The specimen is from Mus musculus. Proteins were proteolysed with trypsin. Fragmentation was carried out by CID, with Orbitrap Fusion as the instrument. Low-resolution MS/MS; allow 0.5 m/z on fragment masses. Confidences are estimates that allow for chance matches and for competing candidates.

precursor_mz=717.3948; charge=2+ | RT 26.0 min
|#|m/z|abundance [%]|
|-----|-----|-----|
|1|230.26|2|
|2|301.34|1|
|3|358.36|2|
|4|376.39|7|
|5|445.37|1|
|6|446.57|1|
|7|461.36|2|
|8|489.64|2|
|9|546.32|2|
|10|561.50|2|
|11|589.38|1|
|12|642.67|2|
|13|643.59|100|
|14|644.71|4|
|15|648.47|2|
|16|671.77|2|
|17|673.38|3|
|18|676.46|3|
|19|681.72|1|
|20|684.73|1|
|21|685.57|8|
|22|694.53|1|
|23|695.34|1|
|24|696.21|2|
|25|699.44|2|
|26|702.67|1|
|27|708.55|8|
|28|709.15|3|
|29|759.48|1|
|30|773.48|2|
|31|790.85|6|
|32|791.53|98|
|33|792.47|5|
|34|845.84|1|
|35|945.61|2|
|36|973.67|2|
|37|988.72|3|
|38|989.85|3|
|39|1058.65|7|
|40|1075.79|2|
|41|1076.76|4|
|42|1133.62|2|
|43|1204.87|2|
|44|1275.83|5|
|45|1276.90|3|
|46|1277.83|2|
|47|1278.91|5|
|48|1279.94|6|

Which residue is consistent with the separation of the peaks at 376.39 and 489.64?
Subtraction gives 113.25, which matches the residue mass of leucine or isoleucine (L/I) (113.08).

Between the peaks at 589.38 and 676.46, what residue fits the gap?
The gap amounts to 87.08; the matching residue is serine (S) at residue mass 87.03.

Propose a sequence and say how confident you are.
[+229.1629]-AC[+57.0215]QSDPGLK[+229.1629]
Confidence: firm

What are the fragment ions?
m/z 301.34: b1
m/z 358.36: y1-H2O
m/z 376.39: y1
m/z 461.36: b2
m/z 489.64: y2
m/z 589.38: b3
m/z 643.59: y4
m/z 644.71: y4 isotope
m/z 676.46: b4
m/z 708.55: precursor-H2O²⁺
m/z 773.48: b5-H2O
m/z 791.53: b5
m/z 792.47: b5 isotope
m/z 973.67: y7
m/z 1058.65: b8
m/z 1133.62: y8

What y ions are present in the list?
y1, y2, y4, y7 and y8.

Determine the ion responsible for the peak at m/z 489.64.
The peak at m/z 489.64 is y2: the last 2 residues (LK), charge 1+.

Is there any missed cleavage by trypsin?
No missed cleavages.

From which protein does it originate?
Transforming, acidic coiled-coil containing protein 2 (Tacc2, E9Q8T1), residues 818 to 826.